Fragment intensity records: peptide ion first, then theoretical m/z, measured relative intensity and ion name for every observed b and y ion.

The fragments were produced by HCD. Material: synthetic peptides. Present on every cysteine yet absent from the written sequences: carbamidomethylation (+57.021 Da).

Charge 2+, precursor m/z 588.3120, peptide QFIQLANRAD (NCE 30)
276.134 45 b2
361.183 9 y3
389.218 35 b3
394.206 7 y7^2
450.749 4 y8^2
475.226 29 y4
517.277 8 b4
521.793 3 b9^2
546.263 93 y5
630.361 5 b5
659.347 84 y6
787.406 100 y7
815.441 5 b7
900.490 79 y8
1047.558 10 y9

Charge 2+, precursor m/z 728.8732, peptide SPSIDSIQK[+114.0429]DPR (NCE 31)
175.119 5 y1
185.092 11 b2
272.124 10 b3
272.172 100 y2
387.199 4 y3
500.235 8 b5
536.773 1 y8^2
587.267 4 b6
593.315 1 y9^2
629.337 6 y4
636.831 3 y10^2
685.357 7 y11^2
700.351 4 b7
757.395 17 y5
828.410 3 b8
870.479 7 y6
957.511 19 y7
1070.548 2 b9
1072.538 38 y8
1185.575 26 b10
1272.654 12 y10

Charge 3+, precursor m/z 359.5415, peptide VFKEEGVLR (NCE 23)
175.119 2 y1
247.144 2 b2
288.203 9 y2
387.271 2 y3
415.740 33 y7^2
444.293 7 y4
489.274 100 y8^2
573.336 7 y5
690.346 2 b6
702.378 29 y6